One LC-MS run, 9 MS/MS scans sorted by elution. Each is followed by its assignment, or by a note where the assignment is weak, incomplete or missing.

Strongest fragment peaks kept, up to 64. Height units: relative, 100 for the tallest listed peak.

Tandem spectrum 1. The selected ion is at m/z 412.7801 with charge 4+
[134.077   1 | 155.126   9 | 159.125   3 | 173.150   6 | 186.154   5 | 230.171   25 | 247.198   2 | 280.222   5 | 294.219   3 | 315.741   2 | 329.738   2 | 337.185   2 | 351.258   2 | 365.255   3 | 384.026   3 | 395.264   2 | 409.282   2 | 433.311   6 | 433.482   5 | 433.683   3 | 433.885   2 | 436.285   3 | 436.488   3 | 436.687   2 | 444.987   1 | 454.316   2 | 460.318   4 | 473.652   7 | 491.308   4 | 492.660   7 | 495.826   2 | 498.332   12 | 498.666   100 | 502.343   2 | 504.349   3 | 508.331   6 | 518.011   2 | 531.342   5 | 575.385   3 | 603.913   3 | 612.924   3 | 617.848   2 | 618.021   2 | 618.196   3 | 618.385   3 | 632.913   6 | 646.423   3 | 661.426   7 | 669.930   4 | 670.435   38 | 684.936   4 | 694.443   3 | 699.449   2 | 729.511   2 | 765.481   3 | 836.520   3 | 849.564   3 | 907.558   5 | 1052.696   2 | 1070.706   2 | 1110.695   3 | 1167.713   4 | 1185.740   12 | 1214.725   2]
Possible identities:
- [TMT6plex]-K[TMT6plex]AAAK[TMT6plex]K[TMT6plex]D [0.90]
Precursor error: +3.5 ppm
Matched intensity: 12%
Annotation:
m/z 230.17: whole tag
m/z 294.22: b1^2
m/z 329.74: b2^2
m/z 365.26: b3^2
m/z 491.31: y2
m/z 495.83: y5^2
m/z 531.34: y6^2
m/z 729.51: b3

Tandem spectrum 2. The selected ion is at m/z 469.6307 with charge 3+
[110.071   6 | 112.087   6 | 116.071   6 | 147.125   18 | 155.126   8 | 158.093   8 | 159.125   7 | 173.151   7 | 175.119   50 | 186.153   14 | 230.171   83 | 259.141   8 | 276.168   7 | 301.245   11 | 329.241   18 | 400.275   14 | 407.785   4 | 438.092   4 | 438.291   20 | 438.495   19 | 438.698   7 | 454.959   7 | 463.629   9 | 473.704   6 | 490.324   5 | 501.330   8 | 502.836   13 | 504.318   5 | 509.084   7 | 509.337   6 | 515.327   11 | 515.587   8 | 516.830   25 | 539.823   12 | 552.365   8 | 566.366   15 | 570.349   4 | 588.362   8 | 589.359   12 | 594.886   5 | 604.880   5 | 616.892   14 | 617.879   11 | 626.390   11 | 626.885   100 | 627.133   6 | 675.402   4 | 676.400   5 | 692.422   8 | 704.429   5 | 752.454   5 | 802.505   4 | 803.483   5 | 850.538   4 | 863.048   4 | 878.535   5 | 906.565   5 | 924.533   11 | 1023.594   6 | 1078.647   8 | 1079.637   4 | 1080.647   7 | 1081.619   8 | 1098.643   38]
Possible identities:
- [TMT6plex]-VATSSK[TMT6plex]VTR [0.99]
Precursor error: +3.1 ppm
Matched intensity: 42%
Annotation:
m/z 112.09: Imm-R-17
m/z 158.09: y1-17
m/z 175.12: y1
m/z 230.17: whole tag
m/z 259.14: y2-17
m/z 276.17: y2
m/z 301.25: a1
m/z 329.24: b1
m/z 400.28: b2
m/z 463.63: prec-18^3
m/z 501.33: b3
m/z 504.32: y7^2
m/z 516.83: b6^2
m/z 539.82: y8^2
m/z 566.37: b7^2
m/z 570.35: b4-18
m/z 588.36: b4
m/z 616.89: b8^2
m/z 675.40: b5
m/z 802.51: y5-17
m/z 906.57: y6
m/z 1078.65: y8

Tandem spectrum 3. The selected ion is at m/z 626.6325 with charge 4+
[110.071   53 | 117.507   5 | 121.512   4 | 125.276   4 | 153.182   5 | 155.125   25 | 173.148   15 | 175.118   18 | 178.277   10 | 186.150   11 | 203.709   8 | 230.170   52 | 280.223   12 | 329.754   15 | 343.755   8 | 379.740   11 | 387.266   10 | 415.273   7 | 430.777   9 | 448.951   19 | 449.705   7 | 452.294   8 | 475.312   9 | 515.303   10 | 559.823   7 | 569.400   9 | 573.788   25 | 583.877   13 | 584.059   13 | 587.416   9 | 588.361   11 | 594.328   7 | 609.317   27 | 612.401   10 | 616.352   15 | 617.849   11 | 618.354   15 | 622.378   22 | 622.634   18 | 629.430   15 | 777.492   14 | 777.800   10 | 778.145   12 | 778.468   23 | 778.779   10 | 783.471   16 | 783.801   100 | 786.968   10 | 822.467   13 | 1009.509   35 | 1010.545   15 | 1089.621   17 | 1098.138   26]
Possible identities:
- [TMT6plex]-K[TMT6plex]VSSAEGAAK[TMT6plex]EEPK[TMT6plex]R [0.99]
Precursor error: +2.7 ppm
Matched intensity: 24%
Annotation:
m/z 175.12: y1
m/z 230.17: whole tag
m/z 343.76: b2^2
m/z 379.74: y4^2
m/z 387.27: b3^2
m/z 430.78: b4^2
m/z 587.42: b1
m/z 612.40: y3-17
m/z 622.38: prec-17^4
m/z 622.63: prec-17^4 13C
m/z 629.43: y3
m/z 786.97: y10^2
m/z 822.47: y11^2

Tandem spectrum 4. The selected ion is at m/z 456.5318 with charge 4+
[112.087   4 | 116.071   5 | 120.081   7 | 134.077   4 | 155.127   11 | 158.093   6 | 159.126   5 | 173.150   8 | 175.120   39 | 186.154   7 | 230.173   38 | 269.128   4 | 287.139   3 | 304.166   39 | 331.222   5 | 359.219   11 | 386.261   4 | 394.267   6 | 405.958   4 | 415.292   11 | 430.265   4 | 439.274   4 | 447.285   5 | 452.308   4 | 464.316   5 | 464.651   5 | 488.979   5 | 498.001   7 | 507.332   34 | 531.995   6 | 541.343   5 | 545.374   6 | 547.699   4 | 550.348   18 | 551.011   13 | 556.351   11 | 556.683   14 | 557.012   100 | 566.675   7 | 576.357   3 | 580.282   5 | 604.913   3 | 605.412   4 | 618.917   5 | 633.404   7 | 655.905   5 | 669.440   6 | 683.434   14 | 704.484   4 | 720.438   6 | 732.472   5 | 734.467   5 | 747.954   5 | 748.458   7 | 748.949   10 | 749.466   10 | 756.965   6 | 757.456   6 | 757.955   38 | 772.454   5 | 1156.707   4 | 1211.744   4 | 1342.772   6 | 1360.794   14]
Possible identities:
- [TMT6plex]-EAK[TMT6plex]VK[TMT6plex]FEER [0.98]
Precursor error: +3.3 ppm
Matched intensity: 37%
Annotation:
m/z 120.08: Imm-F
m/z 158.09: y1-17
m/z 175.12: y1
m/z 230.17: whole tag
m/z 287.14: y2-17
m/z 304.17: y2
m/z 331.22: a1
m/z 359.22: b1
m/z 394.27: b3^2
m/z 415.29: b5^3
m/z 430.27: b2
m/z 464.32: b6^3
m/z 464.65: b6^3 13C
m/z 488.98: y8^3
m/z 507.33: b7^3
m/z 550.35: b8^3
m/z 580.28: y4

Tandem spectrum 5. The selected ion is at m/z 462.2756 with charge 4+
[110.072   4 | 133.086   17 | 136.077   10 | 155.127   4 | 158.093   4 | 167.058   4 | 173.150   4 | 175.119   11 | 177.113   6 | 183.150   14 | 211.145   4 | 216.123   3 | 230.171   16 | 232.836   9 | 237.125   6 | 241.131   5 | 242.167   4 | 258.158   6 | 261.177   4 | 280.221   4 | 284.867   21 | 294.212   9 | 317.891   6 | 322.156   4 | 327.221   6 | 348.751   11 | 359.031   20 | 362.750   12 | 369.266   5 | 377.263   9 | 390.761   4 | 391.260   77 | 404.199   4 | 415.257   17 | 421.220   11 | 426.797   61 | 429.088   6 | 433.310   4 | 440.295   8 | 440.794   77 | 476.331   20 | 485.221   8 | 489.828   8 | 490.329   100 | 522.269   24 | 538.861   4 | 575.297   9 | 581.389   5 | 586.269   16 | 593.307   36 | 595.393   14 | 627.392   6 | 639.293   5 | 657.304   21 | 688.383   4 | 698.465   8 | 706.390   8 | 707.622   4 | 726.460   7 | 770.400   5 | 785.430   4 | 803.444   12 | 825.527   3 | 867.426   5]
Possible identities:
- [TMT6plex]-K[TMT6plex]HGVVPLATYM[Oxidation]R [0.99]
Precursor error: +1.8 ppm
Matched intensity: 61%
Annotation:
m/z 110.07: Imm-H
m/z 136.08: Imm-Y
m/z 158.09: y1-17
m/z 175.12: y1
m/z 183.15: int(PL-28)
m/z 211.15: int(PL)
m/z 230.17: whole tag
m/z 242.17: b2^3
m/z 258.16: y2-64
m/z 261.18: b3^3
m/z 322.16: y2
m/z 327.22: b5^3
m/z 362.75: b2^2
m/z 391.26: b3^2
m/z 421.22: y3-64
m/z 440.79: b4^2
m/z 485.22: y3
m/z 490.33: b5^2
m/z 522.27: y4-64
m/z 538.86: b6^2
m/z 586.27: y4
m/z 593.31: y5-64
m/z 595.39: b7^2
m/z 639.29: y5-18
m/z 657.30: y5
m/z 706.39: y6-64
m/z 770.40: y6
m/z 803.44: y7-64

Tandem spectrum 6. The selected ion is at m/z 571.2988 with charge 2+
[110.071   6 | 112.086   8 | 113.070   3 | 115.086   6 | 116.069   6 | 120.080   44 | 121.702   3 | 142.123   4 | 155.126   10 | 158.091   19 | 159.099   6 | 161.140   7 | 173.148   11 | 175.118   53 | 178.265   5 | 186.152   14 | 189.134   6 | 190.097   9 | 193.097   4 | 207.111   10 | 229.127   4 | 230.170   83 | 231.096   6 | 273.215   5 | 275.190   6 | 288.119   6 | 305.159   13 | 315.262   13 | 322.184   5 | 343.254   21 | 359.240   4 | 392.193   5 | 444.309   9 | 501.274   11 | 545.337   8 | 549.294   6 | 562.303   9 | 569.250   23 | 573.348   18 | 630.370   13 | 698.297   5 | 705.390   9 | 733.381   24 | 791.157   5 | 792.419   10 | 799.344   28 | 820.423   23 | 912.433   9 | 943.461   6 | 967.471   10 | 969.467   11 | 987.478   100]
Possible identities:
- [+229.1629]-LTEGCSFR [0.90]
Annotation:
m/z 112.09: Imm-R-17
m/z 120.08: Imm-F
m/z 158.09: y1-17
m/z 175.12: y1
m/z 230.17: whole tag
m/z 231.10: int(TE)
m/z 288.12: int(TEG)
m/z 305.16: y2-17
m/z 315.26: a1
m/z 322.18: y2
m/z 343.25: b1
m/z 392.19: y3-17
m/z 444.31: b2
m/z 562.30: prec-18^2
m/z 569.25: y5
m/z 573.35: b3
m/z 630.37: b4
m/z 698.30: y6
m/z 733.38: b5
m/z 792.42: a6
m/z 799.34: y7
m/z 820.42: b6
m/z 967.47: b7

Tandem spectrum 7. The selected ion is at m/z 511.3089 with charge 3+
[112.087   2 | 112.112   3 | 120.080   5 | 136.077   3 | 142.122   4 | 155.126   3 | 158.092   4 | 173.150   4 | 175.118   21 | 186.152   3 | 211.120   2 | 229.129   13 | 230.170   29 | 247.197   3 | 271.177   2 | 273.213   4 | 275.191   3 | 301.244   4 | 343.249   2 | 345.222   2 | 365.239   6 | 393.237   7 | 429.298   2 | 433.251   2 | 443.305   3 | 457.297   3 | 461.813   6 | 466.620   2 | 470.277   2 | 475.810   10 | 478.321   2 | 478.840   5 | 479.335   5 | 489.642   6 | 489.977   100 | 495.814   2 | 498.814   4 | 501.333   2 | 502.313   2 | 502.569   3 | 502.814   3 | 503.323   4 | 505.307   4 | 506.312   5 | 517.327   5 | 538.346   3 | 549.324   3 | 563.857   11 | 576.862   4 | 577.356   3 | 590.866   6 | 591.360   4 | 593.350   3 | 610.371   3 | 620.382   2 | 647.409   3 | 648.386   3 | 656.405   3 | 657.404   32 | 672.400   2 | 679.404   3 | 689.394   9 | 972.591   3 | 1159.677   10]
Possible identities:
- [TMT6plex]-YISK[TMT6plex]M[Oxidation]FLR [0.99]
Precursor error: +3.3 ppm
Matched intensity: 50%
Annotation:
m/z 112.09: Imm-R-17
m/z 120.08: Imm-F
m/z 136.08: Imm-Y
m/z 158.09: y1-17
m/z 175.12: y1
m/z 230.17: whole tag
m/z 271.18: y2-17
m/z 365.24: a1
m/z 393.24: b1
m/z 470.28: y5^2
m/z 475.81: b4^2
m/z 478.32: a2
m/z 489.98: prec-64^3
m/z 505.31: prec-18^3
m/z 506.31: b2
m/z 549.32: b5^2
m/z 593.35: b3
m/z 679.40: b7^2

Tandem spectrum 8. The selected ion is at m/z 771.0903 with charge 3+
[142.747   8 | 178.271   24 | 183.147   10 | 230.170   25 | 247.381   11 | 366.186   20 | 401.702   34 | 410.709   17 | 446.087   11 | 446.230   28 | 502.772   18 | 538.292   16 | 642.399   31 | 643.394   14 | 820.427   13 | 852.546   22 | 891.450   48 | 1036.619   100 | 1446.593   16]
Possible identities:
- [TMT6plex]-DVM[Oxidation]ASAALAAEPSPLPGSLIR [0.60]
Annotation:
m/z 230.17: whole tag
m/z 642.40: y6
m/z 852.55: y8
m/z 891.45: b7
m/z 1036.62: y10

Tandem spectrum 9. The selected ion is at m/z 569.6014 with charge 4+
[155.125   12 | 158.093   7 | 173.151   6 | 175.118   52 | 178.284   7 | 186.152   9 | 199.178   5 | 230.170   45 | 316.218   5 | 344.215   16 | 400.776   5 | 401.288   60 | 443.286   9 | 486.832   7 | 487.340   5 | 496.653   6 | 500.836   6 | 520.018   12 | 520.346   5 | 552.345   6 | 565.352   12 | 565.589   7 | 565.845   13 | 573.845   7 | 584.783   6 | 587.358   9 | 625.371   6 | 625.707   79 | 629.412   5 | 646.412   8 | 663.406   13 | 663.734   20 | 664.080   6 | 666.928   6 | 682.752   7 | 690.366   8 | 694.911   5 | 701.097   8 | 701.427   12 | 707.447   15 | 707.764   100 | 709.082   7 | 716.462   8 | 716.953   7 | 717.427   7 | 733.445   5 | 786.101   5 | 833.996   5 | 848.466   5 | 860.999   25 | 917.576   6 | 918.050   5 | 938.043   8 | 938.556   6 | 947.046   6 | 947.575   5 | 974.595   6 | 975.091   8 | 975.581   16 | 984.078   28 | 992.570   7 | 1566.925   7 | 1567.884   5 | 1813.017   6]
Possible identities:
- [+229.1629]-NVK[+229.1629]SLEK[+229.1629]VCADLIR [0.90]
Annotation:
m/z 158.09: y1-17
m/z 175.12: y1
m/z 230.17: whole tag
m/z 316.22: a1
m/z 344.22: b1
m/z 400.78: b3^2
m/z 401.29: y3
m/z 443.29: b2
m/z 500.84: b5^2
m/z 565.35: b6^2
m/z 573.85: y8^2
m/z 587.36: y5
m/z 625.71: b11^3
m/z 663.41: b12^3
m/z 690.37: y6
m/z 694.91: y10^2
m/z 701.10: b13^3
m/z 701.43: b13^3 13C
m/z 938.04: b11^2

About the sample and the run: Organisms in this study: Homo sapiens and Rattus norvegicus. Digested with Arg-C. Acquired on Orbitrap Fusion Lumos with HCD.